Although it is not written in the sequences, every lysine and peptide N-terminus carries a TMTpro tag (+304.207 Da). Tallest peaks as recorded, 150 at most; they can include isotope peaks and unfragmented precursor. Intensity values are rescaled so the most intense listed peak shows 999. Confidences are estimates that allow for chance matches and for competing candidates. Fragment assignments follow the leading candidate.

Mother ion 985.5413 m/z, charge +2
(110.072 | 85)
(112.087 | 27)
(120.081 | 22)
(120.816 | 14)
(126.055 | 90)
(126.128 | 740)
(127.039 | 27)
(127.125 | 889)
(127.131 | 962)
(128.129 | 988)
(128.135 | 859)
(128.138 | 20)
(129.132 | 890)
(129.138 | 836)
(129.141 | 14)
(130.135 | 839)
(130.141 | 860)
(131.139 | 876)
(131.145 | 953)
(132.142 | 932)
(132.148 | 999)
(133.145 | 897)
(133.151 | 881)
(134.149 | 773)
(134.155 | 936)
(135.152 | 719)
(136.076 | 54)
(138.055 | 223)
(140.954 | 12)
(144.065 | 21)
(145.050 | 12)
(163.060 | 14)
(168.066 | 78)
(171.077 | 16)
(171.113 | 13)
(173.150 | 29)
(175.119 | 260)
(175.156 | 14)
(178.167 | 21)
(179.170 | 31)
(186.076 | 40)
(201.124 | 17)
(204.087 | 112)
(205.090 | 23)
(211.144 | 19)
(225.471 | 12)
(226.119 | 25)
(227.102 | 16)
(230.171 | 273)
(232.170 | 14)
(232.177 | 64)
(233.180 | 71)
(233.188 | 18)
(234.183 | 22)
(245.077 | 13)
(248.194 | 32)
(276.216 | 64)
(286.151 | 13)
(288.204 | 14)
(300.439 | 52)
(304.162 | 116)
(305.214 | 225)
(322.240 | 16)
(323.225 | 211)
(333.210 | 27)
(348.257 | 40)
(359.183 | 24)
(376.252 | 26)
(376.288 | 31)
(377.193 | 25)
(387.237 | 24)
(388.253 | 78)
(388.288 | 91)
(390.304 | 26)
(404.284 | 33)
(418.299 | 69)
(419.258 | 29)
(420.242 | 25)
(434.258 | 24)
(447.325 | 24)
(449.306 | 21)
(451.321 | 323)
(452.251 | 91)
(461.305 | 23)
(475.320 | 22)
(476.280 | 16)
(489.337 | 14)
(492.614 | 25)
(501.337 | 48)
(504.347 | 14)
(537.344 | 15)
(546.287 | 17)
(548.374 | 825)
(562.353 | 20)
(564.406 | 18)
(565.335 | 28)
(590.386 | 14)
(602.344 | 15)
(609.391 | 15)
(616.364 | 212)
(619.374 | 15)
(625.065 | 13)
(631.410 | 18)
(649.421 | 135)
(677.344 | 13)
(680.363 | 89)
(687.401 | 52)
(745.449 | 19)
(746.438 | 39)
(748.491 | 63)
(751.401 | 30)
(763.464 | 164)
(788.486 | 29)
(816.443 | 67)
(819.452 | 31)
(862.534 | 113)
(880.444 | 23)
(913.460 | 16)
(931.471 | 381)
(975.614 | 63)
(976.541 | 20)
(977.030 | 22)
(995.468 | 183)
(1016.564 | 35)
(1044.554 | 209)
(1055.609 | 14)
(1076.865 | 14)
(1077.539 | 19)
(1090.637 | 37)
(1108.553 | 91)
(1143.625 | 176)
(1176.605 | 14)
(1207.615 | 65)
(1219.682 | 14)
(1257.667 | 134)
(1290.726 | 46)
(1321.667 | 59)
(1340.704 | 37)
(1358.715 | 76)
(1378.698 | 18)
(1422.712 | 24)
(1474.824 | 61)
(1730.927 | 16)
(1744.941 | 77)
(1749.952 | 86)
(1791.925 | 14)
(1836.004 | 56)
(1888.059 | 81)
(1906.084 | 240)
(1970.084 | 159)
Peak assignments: 451.321 -> y1, 548.374 -> y2, 649.421 -> y3, 763.464 -> y4, 862.534 -> y5, 975.614 -> y6, 1090.637 -> y7, 1219.682 -> y8, 1290.726 -> y9, 452.251 -> b1, 565.335 -> b2, 680.363 -> b3, 751.401 -> b4, 880.444 -> b5, 995.468 -> b6, 1108.553 -> b7, 1207.615 -> b8, 1321.667 -> b9, 1422.712 -> b10, 631.410 -> y3-H2O, 745.449 -> y4-H2O, 746.438 -> y4-NH3, 501.337 -> b2-CH4SO, 616.364 -> b3-CH4SO, 687.401 -> b4-CH4SO, 816.443 -> b5-CH4SO, 931.471 -> b6-CH4SO, 1044.554 -> b7-CH4SO, 1143.625 -> b8-CH4SO, 1257.667 -> b9-CH4SO, 1358.715 -> b10-CH4SO, 537.344 -> a2, 976.541 -> precursor-H2O^2, 977.030 -> precursor-NH3^2, 1970.084 -> precursor, 305.214 -> cleaved tag, 126.128 -> reporter, 127.125 -> reporter, 127.131 -> reporter, 128.129 -> reporter, 128.135 -> reporter, 128.138 -> reporter, 129.132 -> reporter, 129.138 -> reporter, 129.141 -> reporter, 130.135 -> reporter, 130.141 -> reporter, 131.139 -> reporter, 131.145 -> reporter, 132.142 -> reporter, 132.148 -> reporter, 133.145 -> reporter, 133.151 -> reporter, 134.149 -> reporter, 134.155 -> reporter, 135.152 -> reporter
Peptide call: M[Oxidation]LDAEDIVNTPK 99%
Chemical formula: C73[13C]14H146N16[15N]4O28S; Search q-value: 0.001; Order not shown by the fragments: none

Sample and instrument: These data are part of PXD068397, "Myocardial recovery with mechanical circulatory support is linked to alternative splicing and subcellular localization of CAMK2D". The sample derives from Homo sapiens. Digestion: trypsin. The data come from Q Exactive HF-X. Fragment m/z values are singly charged equivalents where a charge could be assigned, and as recorded otherwise.